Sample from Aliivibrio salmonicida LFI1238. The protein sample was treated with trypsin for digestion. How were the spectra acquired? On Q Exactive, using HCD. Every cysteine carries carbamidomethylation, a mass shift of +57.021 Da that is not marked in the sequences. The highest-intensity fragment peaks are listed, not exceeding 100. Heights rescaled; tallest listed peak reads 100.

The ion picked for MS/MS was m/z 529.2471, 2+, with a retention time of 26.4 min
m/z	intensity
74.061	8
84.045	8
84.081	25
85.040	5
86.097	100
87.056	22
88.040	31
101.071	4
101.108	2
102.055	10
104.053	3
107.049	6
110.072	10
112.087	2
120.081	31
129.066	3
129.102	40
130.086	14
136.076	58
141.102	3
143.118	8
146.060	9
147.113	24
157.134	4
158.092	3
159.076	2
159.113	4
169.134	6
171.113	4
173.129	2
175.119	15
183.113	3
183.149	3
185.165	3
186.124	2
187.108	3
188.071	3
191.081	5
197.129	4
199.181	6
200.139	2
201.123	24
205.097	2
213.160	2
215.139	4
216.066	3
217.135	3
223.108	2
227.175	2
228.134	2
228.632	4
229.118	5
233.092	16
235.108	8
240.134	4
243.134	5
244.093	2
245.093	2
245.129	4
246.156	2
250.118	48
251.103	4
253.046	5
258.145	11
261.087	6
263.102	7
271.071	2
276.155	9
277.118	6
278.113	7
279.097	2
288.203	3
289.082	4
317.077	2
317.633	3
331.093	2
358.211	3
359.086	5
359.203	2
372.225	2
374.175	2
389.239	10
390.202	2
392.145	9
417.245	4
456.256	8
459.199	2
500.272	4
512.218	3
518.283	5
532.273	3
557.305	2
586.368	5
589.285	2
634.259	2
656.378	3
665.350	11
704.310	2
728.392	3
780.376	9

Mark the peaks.
147.11 y_1
276.16 y_2
389.24 y_3
518.28 y_4
665.35 y_5
780.38 y_6
278.11 b_2
129.10 y_1-18
130.09 y_1-17
258.15 y_2-18
500.27 y_4-18
261.09 b_2-17
87.06 a_1
250.12 a_2
215.14 int EL-28
235.11 int DF-28
243.13 int EL
251.10 int YD-28
263.10 int DF
277.12 int FE
279.10 int YD
390.20 int FEL
392.15 int DFE
84.05 E-18 immonium
84.08 K-17 immonium
86.10 L/I immonium
88.04 D immonium
101.11 K immonium
102.06 E immonium
120.08 F immonium
136.08 Y immonium

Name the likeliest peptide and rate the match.
NYDFELEK [0.99]

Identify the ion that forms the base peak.
The ion L/I immonium accounts for m/z 86.097: the immonium ion of leucine or isoleucine.

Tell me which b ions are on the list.
b2.

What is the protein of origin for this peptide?
Protein HflK (hflK, B6EMQ5), residues 379 to 386.

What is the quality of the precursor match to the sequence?
A theoretical m/z of 529.2455 puts the error at +3.1 ppm.